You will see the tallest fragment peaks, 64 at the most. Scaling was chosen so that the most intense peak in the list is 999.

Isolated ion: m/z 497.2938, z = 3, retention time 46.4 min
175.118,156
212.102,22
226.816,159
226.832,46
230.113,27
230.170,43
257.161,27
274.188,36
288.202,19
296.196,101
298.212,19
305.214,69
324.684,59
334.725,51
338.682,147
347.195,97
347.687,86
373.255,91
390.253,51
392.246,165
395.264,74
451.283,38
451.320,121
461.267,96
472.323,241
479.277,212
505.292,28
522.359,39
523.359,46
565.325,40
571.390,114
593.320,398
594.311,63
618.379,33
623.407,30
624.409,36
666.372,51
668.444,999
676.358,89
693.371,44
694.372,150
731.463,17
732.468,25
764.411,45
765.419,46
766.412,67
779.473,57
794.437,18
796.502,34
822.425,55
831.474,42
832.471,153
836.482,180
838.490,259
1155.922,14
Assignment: [TMTpro]-SSNTQPVVVVR
Posterior probability: 99%
Runners-up: none in contention
Chemical formula: C58[13C]7H113N17[15N]2O20
Explained intensity: 63%
Bonds covered: 10 of 10
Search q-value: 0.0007
Neutral mass: 1488.860 Da
Peaks accounted for:
175.118,y1
212.102,int. TQ-H2O
230.113,int. TQ
257.161,y2-NH3
274.188,y2
296.196,int. PVV
298.212,int. VVV
305.214,intact tag
334.725,y6(2+)
373.255,y3
392.246,b1
395.264,int. PVVV
451.283,a2
461.267,b2-H2O
472.323,y4
479.277,b2
565.325,a3
571.390,y5
593.320,b3
666.372,a4
668.444,y6
676.358,b4-H2O
694.372,b4
779.473,y7-NH3
796.502,y7
822.425,b5

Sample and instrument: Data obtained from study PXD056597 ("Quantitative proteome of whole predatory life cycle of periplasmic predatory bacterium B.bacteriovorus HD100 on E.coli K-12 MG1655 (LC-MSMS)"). The biological source of the sample is Bdellovibrio bacteriovorus HD100. The sample: strain: HD100 and K-12 MG1655; material: cell pellet; genotype: wild type; medium: Ca/HEPES buffer. Digestion protease: trypsin. The measurements were made on Orbitrap Fusion Lumos.